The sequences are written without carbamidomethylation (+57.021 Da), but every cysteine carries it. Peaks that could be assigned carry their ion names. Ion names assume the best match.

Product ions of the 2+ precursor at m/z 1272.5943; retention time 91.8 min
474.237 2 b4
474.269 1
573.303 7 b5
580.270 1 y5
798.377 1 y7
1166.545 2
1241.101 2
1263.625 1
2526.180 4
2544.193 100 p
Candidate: VNLM[Oxidation]VPDTITTWETEAFCVSSK
Chance of being right: 60%
Alternatives: none found
Neutral mass: 2543.174 Da

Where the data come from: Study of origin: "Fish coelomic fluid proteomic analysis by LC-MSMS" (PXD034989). Protein cleavage by trypsin. The instrument used was timsTOF Pro.